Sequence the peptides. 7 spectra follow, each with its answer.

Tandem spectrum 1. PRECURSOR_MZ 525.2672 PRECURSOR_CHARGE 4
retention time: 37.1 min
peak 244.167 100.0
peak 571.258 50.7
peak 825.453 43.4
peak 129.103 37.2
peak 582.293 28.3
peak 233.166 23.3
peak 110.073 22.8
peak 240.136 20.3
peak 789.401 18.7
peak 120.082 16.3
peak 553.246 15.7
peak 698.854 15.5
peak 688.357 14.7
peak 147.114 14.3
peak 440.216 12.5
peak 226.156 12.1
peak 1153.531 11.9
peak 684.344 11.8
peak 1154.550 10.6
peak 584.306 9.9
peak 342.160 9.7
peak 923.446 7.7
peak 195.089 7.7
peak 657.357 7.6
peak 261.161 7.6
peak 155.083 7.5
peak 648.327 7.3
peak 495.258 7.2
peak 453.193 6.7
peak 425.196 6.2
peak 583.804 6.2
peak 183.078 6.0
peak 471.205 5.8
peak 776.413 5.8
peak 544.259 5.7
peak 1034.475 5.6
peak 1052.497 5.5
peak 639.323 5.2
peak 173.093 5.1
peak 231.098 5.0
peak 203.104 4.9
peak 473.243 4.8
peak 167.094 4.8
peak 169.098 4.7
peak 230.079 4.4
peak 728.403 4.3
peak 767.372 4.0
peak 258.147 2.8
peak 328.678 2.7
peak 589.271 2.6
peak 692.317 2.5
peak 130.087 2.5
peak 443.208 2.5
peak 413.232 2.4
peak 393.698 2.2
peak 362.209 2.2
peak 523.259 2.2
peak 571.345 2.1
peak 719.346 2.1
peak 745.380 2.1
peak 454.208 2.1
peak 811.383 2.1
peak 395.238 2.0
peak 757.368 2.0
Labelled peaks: y1 +K at 147.114, y2 +P at 244.167, y4 +ND at 473.243, y6 +AI at 657.357, y7 +A at 728.403, y8 +P at 825.453, y8²⁺ at 413.232, y11²⁺ +FGH at 583.804, y12²⁺ +E at 648.327, y13²⁺ +T at 698.854, y1-H2O at 129.103, y1-NH3 at 130.087, y2-H2O at 226.156, y12-H2O²⁺ at 639.323, b5-H2O at 684.344, b6-NH3²⁺ at 393.698, int GH-CO at 167.094, int PA at 169.098, int GH at 195.089, int TE-CO at 203.104, int ND at 230.079, int TE at 231.098, int PAA at 240.136, int FGH at 342.160, int INDP at 440.216, int EFGH at 471.205, int PAAIND at 582.293, imm H at 110.073, imm F at 120.082
First choice: [+42.0106]-TWKMITEFGHPAAINDPK
Probability correct: 0.90
Could also be: -

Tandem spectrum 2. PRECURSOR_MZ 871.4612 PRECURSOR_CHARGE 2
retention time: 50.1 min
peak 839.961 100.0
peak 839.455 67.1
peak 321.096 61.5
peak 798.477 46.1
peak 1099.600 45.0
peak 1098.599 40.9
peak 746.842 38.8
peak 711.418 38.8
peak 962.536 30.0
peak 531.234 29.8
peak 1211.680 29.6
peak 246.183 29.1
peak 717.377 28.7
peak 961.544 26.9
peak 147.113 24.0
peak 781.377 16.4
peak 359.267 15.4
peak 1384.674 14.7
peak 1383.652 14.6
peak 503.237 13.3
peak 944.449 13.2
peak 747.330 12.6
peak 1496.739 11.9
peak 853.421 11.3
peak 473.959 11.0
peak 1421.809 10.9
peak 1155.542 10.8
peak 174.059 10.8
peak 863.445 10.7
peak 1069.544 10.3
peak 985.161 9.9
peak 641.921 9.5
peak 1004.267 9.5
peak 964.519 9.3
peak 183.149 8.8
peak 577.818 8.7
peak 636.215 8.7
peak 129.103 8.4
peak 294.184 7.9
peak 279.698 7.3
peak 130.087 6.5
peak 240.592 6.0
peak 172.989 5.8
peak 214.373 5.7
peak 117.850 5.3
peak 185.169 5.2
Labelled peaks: y1 +K at 147.113, y2 +V at 246.183, y3 +I at 359.267, y7 at 798.477, y8 +Y at 961.544, y9 +H at 1098.599, y10 +I at 1211.680, y12 +PI at 1421.809, y12²⁺ at 711.418, b1 +[+42.0106]-M at 174.059, b2 +M[+15.9949] at 321.096, b4 +PI at 531.234, b6 +IH at 781.377, b7 +Y at 944.449, b9 +PN at 1155.542, b11 +EV at 1383.652, b12 +I at 1496.739, y1-H2O at 129.103, y1-NH3 at 130.087, b6-CH4SO at 717.377, a4 at 503.237, precursor-CH4SO²⁺ at 839.455, precursor-CH4SO²⁺ M+1 at 839.961, y9 M+1 at 1099.600
First choice: [+42.0106]-MM[+15.9949]PIIHYPNEVIVK
Probability correct: 0.95
Could also be: -

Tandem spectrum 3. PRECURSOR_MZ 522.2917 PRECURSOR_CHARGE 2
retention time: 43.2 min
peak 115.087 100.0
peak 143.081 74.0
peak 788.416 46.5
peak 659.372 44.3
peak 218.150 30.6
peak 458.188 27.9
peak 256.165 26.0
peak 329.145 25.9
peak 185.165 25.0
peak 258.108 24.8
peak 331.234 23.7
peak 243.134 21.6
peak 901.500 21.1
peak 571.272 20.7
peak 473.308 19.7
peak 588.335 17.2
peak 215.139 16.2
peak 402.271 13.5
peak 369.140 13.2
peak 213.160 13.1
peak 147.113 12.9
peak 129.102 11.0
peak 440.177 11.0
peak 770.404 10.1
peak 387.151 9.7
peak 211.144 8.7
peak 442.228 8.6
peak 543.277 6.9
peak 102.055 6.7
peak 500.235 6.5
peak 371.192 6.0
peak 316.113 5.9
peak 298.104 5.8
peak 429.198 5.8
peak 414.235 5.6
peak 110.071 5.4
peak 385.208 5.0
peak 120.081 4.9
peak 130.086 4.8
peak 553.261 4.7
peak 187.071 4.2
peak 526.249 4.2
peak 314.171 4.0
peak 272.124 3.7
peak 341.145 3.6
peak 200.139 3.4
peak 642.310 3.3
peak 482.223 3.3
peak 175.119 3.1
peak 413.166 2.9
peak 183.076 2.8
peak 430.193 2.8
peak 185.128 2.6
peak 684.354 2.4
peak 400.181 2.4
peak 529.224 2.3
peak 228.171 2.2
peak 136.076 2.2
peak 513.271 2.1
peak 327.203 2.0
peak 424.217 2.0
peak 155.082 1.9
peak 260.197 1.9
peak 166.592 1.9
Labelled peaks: y1 +K at 147.113, y2 +A at 218.150, y3 +I at 331.234, y4 +A at 402.271, y5 +A at 473.308, y6 +D at 588.335, y7 +A at 659.372, y8 +E at 788.416, y9 +L at 901.500, b1 +[+43.0058]-V at 143.081, b2 +L at 256.165, b3 +E at 385.208, b5 +AD at 571.272, b6 +A at 642.310, y1-H2O at 129.102, y1-NH3 at 130.086, y2-H2O at 200.139, y8-H2O at 770.404, b5-H2O at 553.261, a1 at 115.087, a2 at 228.171, a5 at 543.277, int AI at 185.128, int AD at 187.071, int LE-CO at 215.139, int LE at 243.134, int ADA at 258.108, int EAD-H2O at 298.104, int LEA at 314.171, int EAD at 316.113, int AAIA at 327.203, int ADAA at 329.145, int DAAI at 371.192, int EADA at 387.151, int LEAD at 429.198, imm E at 102.055
First choice: [+43.0058]-VLEADAAIAK
Probability correct: 0.99
Could also be: -

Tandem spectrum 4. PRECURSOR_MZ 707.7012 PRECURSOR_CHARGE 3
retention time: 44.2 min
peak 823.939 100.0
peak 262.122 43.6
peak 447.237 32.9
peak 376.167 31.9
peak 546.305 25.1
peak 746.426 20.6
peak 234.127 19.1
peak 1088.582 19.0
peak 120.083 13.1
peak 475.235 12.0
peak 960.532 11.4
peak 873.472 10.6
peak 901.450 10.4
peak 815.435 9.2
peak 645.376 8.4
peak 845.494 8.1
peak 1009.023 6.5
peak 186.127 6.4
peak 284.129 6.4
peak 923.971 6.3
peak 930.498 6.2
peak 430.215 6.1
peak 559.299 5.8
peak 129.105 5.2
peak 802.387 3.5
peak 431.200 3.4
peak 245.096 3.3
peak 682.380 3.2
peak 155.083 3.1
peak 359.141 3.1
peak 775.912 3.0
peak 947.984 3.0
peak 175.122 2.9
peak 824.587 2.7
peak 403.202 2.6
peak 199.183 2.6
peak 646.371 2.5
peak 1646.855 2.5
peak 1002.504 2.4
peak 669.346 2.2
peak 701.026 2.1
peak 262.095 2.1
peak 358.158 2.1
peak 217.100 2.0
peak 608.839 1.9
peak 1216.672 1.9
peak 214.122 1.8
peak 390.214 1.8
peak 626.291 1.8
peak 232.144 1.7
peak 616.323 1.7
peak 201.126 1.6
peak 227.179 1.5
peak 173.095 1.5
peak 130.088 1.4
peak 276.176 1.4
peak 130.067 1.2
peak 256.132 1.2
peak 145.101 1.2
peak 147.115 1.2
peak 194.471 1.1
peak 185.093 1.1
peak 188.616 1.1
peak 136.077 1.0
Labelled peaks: y1 +R at 175.122, y2 +G at 232.144, y4 +SA at 390.214, y5 +G at 447.237, y6 +V at 546.305, y7 +V at 645.376, y8 +T at 746.426, y9 +V at 845.494, y10 +D at 960.532, y11 +Q at 1088.582, y12 +K at 1216.672, y12²⁺ at 608.839, y13²⁺ +F at 682.380, y16 +PGE at 1646.855, y16²⁺ at 823.939, y17²⁺ +V at 873.472, y18²⁺ +N at 930.498, b2 +NF at 262.122, b3 +N at 376.167, b4 +V at 475.235, y5-NH3 at 430.215, y16-NH3²⁺ at 815.435, b2-NH3 at 245.096, b3-H2O at 358.158, b3-NH3 at 359.141, b17-NH3²⁺ at 901.450, a2 at 234.127, int PG at 155.083, int NV-CO at 186.127, int VT at 201.126, int NV at 214.122, int FK at 276.176, int PGE at 284.129, int PGEF at 431.200, imm F at 120.083
First choice: NFNVPGEFKQDVTVVGSAGR
Probability correct: 0.99
Could also be: -

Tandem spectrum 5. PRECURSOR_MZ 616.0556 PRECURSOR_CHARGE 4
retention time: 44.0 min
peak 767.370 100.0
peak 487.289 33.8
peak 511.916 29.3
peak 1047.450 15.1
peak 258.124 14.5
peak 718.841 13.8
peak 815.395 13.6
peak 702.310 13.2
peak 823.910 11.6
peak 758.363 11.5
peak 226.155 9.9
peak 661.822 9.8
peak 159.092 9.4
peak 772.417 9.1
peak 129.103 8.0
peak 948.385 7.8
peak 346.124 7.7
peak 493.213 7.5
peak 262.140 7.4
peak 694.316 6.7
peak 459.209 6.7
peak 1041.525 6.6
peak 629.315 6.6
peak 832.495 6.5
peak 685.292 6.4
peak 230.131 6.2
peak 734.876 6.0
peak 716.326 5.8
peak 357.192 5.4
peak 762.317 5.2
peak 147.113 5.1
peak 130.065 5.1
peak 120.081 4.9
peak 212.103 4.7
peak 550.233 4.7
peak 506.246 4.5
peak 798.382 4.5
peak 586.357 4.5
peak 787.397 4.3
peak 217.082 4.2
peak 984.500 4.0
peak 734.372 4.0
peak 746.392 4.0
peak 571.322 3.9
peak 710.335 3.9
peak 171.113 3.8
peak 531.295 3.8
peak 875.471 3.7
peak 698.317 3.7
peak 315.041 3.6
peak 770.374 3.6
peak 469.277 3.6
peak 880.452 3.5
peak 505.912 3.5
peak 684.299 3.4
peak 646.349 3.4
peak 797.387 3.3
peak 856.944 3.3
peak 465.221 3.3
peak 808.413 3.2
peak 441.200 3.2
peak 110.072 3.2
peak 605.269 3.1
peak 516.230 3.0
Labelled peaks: y1 +K at 147.113, y2 +D at 262.140, y4 +PK at 487.289, y5 +V at 586.357, y7 +GE at 772.417, y9 +PD at 984.500, y10 +G at 1041.525, y13²⁺ +SGH at 661.822, y14²⁺ +N at 718.841, y15²⁺ +P at 767.370, y15³⁺ at 511.916, y16²⁺ +L at 823.910, y17²⁺ +L at 880.452, b2 +WA at 258.124, b3 +V at 357.192, b6 +SEE at 702.310, b7 +L at 815.395, y1-H2O at 129.103, y4-H2O at 469.277, y14-NH3²⁺ at 710.335, y15-H2O²⁺ at 758.363, b6-H2O at 684.299, b7-H2O at 797.387, a2 at 230.131, a7 at 787.397, int AV at 171.113, int PN at 212.103, int SE at 217.082, int PK at 226.155, int SEE at 346.124, int SEEL at 459.209, int PNSGH at 493.213, imm H at 110.072, imm W at 159.092
First choice: WAVSEELLPNSGHGPDGEVPKDK
Probability correct: 0.99
Could also be: -

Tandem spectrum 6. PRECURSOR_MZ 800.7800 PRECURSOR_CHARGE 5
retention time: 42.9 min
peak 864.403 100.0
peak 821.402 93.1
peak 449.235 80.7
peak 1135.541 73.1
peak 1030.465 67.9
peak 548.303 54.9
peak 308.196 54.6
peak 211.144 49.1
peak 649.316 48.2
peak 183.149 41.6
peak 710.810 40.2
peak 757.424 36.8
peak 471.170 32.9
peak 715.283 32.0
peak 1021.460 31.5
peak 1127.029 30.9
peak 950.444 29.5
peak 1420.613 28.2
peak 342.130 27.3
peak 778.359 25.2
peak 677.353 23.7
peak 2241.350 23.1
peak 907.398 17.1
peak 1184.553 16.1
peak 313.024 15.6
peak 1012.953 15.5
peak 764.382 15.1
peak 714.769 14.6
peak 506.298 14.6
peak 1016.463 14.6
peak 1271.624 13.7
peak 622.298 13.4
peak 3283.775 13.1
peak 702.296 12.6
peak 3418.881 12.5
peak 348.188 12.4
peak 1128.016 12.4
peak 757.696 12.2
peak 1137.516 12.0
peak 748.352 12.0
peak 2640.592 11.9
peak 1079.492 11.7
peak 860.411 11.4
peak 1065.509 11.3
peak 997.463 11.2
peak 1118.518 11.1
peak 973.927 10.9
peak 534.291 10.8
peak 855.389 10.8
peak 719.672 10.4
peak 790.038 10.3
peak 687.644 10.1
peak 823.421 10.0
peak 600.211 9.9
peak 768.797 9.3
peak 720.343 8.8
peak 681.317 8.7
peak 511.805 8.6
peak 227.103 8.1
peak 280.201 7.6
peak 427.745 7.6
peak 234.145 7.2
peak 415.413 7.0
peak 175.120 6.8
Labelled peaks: y2 +SK at 234.145, y3 +N at 348.188, y4 +T at 449.235, y5 +V at 548.303, y6 +E at 677.353, y7 +S at 764.382, y8 +G at 821.402, y9 +E at 950.444, y10 +E at 1079.492, y13 +PED at 1420.613, y13²⁺ at 710.810, y16²⁺ +PPL at 864.403, b31³⁺ at 1184.553, y13-NH3²⁺ at 702.296, y16-H2O²⁺ at 855.389, b19-H2O²⁺ at 1128.016, int PLP at 308.196, int PED at 342.130, int PEDE at 471.170, int PPLPE at 534.291
First choice: WM[+15.9949]RNSPSVREREC[+57.0215]SPSSPLPPLPEDEEGSEVTNSK
Probability correct: 0.90
Could also be: -

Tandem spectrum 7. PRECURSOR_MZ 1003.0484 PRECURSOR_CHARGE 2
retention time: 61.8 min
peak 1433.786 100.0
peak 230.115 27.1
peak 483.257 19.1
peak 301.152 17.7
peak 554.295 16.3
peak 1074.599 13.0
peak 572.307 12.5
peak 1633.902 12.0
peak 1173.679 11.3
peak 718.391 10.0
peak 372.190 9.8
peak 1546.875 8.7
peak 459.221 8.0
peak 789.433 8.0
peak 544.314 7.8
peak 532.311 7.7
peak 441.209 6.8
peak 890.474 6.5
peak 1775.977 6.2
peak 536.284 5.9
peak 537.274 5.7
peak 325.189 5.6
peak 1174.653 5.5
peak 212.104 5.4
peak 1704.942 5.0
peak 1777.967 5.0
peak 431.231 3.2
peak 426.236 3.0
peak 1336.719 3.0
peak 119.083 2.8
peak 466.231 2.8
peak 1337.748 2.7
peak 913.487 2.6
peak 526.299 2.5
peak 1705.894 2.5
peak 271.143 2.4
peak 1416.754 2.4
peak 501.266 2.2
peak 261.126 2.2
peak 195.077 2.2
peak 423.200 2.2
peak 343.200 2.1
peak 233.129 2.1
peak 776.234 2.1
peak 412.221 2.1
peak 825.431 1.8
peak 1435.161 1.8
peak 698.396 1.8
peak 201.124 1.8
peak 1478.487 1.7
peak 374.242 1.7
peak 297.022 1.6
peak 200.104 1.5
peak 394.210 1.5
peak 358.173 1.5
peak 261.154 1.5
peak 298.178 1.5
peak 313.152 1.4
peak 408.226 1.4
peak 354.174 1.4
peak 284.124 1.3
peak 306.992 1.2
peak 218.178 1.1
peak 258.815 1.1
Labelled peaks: y2 +NK at 261.154, y3 +I at 374.242, y5 +SA at 532.311, y6 +W at 718.391, y7 +A at 789.433, y8 +T at 890.474, y10 +AL at 1074.599, y11 +V at 1173.679, y13 +PY at 1433.786, y14 +L at 1546.875, y15 +S at 1633.902, y16 +A at 1704.942, y17 +A at 1775.977, b2 +TQ at 230.115, b3 +A at 301.152, b4 +A at 372.190, b5 +S at 459.221, b6 +L at 572.307, y13-NH3 at 1416.754, b2-H2O at 212.104, b3-NH3 at 284.124, b5-H2O at 441.209, b6-H2O at 554.295, b9-H2O at 913.487, a6 at 544.314, int QA at 200.104, int SL at 201.124, int PY-CO at 233.129, int PY at 261.126, int QAA at 271.143, int SLP at 298.178, int AASL at 343.200, int QAAS at 358.173, int PYVA at 431.231
First choice: TQAASLPYVALTAWSAINK
Probability correct: 0.99
Could also be: -

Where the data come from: The sample was taken from Homo sapiens. The peptide ions were fragmented by HCD.